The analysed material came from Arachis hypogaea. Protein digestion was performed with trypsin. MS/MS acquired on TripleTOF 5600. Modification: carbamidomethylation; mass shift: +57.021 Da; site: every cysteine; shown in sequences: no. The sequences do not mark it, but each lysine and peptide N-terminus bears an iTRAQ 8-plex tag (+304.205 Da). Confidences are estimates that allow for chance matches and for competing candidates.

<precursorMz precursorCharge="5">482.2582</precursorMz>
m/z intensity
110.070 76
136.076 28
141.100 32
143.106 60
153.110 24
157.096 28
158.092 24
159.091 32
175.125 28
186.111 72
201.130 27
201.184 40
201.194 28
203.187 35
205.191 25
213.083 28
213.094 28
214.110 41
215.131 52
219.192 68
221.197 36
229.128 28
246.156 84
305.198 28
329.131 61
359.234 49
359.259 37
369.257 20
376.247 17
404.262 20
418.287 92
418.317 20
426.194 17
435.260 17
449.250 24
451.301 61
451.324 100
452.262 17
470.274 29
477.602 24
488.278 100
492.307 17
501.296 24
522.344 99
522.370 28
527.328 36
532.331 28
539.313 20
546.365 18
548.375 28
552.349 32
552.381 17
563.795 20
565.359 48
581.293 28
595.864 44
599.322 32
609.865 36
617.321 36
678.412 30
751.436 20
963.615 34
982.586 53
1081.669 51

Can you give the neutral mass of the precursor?
2406.255 Da, the result of (m/z minus 1.00728) times 5.

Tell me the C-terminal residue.
Arginine (R)

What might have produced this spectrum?
1. KMNVHPDVNFEELAR | 0.99

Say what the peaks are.
110.07 immonium H, 158.09 y1-NH3, 229.13 y2-NH3, 246.16 y2, 359.23 y3, 369.26 b1(2+), 426.19 PDVN internal, 470.27 y4-H2O, 477.60 b7(3+), 488.28 y4, 532.33 b4-H2O(2+), 609.87 b5(2+), 617.32 y5, 982.59 b3, 1081.67 b4

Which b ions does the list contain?
b1, b3, b4, b5 and b7.

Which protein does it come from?
AAA+ ATPase domain-containing protein (Ahy_B06g081011, A0A444YJW3), residues 372 to 386; number of other genes with the same peptide: 4.

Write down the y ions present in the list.
y2, y3, y4 and y5.

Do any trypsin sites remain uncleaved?
The sequence shows 1: after K1.